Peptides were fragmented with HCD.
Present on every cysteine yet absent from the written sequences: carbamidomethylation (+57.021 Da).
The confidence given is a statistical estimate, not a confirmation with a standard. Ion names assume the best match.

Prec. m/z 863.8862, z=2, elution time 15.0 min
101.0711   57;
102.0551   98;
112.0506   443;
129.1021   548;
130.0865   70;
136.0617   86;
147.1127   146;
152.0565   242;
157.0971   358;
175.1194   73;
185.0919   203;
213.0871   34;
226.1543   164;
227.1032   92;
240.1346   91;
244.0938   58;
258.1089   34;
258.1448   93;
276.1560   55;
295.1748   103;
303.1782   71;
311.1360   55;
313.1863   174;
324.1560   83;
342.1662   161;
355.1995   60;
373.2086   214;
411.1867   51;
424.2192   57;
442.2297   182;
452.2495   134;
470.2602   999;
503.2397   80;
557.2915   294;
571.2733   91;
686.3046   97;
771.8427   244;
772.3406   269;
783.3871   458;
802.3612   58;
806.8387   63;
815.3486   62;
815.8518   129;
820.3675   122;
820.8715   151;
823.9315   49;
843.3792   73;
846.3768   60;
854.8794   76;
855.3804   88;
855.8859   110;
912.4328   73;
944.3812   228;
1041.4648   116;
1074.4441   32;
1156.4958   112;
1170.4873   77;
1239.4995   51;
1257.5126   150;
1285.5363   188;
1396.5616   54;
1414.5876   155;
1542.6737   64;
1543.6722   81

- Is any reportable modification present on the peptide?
  No, there is none to report.

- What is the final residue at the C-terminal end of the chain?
  K = lysine.

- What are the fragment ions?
  102.0551 imm. E; 129.1021 y1-H2O; 130.0865 y1-NH3; 147.1127 y1; 157.0971 a2; 185.0919 b2; 226.1543 internal PK; 227.1032 internal EP; 258.1448 y2-H2O; 276.1560 y2; 295.1748 b3-H2O; 313.1863 b3; 324.1560 internal PPE; 355.1995 y3-H2O; 373.2086 y3; 411.1867 internal PESP; 424.2192 b4-H2O; 442.2297 b4; 452.2495 y4-H2O; 470.2602 y4; 557.2915 y5; 571.2733 b5; 686.3046 b6; 771.8427 y13++; 772.3406 y13++ isotope; 783.3871 y7; 815.3486 b7; 820.3675 y14++; 820.8715 y14++ isotope; 854.8794 p-H2O++; 855.3804 p-NH3++; 855.8859 p-NH3++ isotope; 912.4328 y8; 944.3812 b8; 1041.4648 y9; 1156.4958 y10; 1170.4873 b10; 1239.4995 b11-H2O; 1257.5126 b11; 1285.5363 y11; 1396.5616 y12-H2O; 1414.5876 y12; 1542.6737 y13; 1543.6722 y13 isotope

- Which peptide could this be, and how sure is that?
  SPKEEDEEPESPPEK
Probability correct: 99%

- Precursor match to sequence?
  The error is -0.1 ppm relative to the theoretical m/z of 863.8863.

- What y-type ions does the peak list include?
  y1, y2, y3, y4, y5, y7, y8, y9, y10, y11, y12, y13 and y14.